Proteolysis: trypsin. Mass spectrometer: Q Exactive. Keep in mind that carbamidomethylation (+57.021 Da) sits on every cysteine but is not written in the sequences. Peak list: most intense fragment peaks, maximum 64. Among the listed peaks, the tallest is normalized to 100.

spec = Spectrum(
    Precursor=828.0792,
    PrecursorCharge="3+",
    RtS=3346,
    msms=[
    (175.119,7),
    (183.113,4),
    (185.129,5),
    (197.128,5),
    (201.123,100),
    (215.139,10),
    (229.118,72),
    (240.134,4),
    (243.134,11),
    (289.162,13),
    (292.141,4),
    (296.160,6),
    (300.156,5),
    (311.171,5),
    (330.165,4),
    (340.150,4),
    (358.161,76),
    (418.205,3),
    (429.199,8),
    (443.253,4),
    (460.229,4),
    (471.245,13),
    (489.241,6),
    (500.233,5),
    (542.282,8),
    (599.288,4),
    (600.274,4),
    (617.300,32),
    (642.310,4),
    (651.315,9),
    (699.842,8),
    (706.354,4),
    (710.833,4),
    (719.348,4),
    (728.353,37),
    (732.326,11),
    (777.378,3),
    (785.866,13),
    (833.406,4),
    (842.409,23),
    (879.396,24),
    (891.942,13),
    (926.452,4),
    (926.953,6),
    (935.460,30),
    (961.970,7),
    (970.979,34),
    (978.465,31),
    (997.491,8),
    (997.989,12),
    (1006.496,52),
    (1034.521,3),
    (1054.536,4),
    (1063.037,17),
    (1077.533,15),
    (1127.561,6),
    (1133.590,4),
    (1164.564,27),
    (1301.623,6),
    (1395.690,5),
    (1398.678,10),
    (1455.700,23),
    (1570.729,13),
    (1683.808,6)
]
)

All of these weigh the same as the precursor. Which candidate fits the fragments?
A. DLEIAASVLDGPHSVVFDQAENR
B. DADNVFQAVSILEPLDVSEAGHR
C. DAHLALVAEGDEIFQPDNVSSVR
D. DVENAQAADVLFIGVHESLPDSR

Final answer: A, DLEIAASVLDGPHSVVFDQAENR.

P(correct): 99%
Fragment ions: a2 (201.12), b3 (358.16), b2 (229.12), y19(2+) (1006.50), y13(2+) (728.35), y18(2+) (970.98), y5 (617.30), y8 (978.47), y17(2+) (935.46), y10 (1164.56), y7 (879.40), y13 (1455.70), y15(2+) (842.41), y20(2+) (1063.04), y9 (1077.53), y2 (289.16), y14(2+) (785.87), y16(2+) (891.94), y14 (1570.73), b4 (471.25), y19-17(2+) (997.99), int. LE (243.13), y6 (732.33), int. LE-28 (215.14), y12 (1398.68), y11(2+) (651.32), b19(2+) (997.49), b5 (542.28), y12(2+) (699.84), y18-18(2+) (961.97), y1 (175.12), y11 (1301.62), y4 (489.24), y21(2+) (1127.56), y15 (1683.81), y17-17(2+) (926.95), int. IA (185.13), int. GPH (292.14), y17-18(2+) (926.45), b3-18 (340.15), y13-18(2+) (719.35), y15-18(2+) (833.41), a3 (330.17), y5-18 (599.29), a4 (443.25), y5-17 (600.27), y11-18(2+) (642.31), y3 (418.21)